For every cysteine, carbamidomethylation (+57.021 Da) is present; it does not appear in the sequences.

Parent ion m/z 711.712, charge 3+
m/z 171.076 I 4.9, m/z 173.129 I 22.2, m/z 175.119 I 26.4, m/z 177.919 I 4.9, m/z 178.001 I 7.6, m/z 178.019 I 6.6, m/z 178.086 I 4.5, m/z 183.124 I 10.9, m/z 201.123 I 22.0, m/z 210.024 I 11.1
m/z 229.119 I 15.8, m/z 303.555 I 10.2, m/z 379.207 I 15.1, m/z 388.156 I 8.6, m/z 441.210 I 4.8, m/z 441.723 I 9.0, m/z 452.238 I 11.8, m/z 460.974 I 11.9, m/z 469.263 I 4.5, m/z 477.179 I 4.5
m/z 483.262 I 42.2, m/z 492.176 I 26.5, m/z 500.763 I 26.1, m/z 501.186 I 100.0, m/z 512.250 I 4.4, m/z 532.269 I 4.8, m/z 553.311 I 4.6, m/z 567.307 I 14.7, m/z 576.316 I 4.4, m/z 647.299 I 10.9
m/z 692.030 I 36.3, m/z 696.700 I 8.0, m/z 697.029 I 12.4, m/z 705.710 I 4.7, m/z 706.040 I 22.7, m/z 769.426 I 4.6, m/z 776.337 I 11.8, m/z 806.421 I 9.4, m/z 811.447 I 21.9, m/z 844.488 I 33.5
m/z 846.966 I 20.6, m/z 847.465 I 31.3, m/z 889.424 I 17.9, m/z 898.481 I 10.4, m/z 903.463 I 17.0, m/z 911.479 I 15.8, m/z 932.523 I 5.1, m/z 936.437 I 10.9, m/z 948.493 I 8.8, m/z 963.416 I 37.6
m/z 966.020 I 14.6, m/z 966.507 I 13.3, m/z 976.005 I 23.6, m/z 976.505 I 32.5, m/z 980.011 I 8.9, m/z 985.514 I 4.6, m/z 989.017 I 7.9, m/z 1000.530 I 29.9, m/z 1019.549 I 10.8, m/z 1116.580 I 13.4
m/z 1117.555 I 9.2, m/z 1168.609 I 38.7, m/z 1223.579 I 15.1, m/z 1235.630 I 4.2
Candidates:
#1 (+26.02)-REEAPSLRPAPPPISGGGYR, strong, 85%
#2 something else, very weak, 15%
Share of listed intensity explained: 45% | Order not shown by the fragments: P5-R8, P9-A10, P13-I14, S15-G18
Ion assignments: 175.119 (y1), 183.124 (b1), 441.210 (b3), 452.238 (y9 2+), 483.262 (b8 2+), 500.763 (y10 2+), 512.250 (b4), 567.307 (b10 2+), 705.710 (precursor-H2O 3+), 706.040 (precursor-NH3 3+), 769.426 (b14 2+), 806.421 (y8), 811.447 (y16 2+), 846.966 (y17 2+), 847.465 (y17 2+ 13C), 898.481 (b18 2+), 903.463 (y9), 911.479 (y18 2+), 948.493 (b8-NH3), 976.005 (y19 2+), 976.505 (y19 2+ 13C), 980.011 (b19 2+), 1000.530 (y10), 1116.580 (b10-NH3), 1168.609 (y12)

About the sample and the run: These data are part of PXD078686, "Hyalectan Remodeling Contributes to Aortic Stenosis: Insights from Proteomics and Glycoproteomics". Taxonomy: Homo sapiens. Experimental condition: material: aortic valve leaflet; extract: 4 M guanidine hydrochloride extract (core matrisome), deglycosylated. Proteolysis was carried out with trypsin. Data were collected with HCD fragmentation on Q Exactive HF.